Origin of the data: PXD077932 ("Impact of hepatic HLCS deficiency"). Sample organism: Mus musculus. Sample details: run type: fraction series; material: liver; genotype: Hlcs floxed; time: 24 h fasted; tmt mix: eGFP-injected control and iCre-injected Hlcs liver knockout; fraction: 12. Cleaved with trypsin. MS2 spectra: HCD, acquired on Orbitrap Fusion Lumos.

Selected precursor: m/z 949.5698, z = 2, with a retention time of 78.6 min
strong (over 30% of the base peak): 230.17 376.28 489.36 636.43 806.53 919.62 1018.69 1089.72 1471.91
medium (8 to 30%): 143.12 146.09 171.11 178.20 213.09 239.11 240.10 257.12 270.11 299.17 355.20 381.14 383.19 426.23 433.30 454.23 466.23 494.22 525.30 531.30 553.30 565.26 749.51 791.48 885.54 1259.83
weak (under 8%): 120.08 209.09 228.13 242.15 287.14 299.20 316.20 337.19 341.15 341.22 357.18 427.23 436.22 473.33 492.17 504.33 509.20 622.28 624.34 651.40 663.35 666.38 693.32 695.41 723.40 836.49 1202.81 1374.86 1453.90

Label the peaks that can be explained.
y1 +K(+229.16) (376.28), y2 +L (489.36), y3 +F (636.43), y4 +I (749.51), y5 +G (806.53), y6 +L (919.62), y7 +V (1018.69), y8 +A (1089.72), y9 +L (1202.81), y10 +G (1259.83), y11 +D (1374.86), y12 +P (1471.91), b2 +AV (171.11), b3 +Q (299.17), b4 +Q (427.23), y12-H2O (1453.90), y13-H2O^2+ (791.48), b6-NH3 (622.28), a2 (143.12), int PD (213.09), int VQ (228.13), int GLA (242.15), int QQ (257.12), int PDG (270.11), int QPD (341.15), int GLAV (341.22), int DGLA (357.18), int PDGL (383.19), int PDGLA (454.23), int PDGLAV (553.30), immonium F (120.08), tag ion (230.17)

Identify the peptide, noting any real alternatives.
AVQQPDGLAVLGIFLK(+229.16)
P(correct): 99%

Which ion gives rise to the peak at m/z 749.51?
m/z 749.51 is labelled y4, which refers to the last 4 residues (IFLK), charge 1+.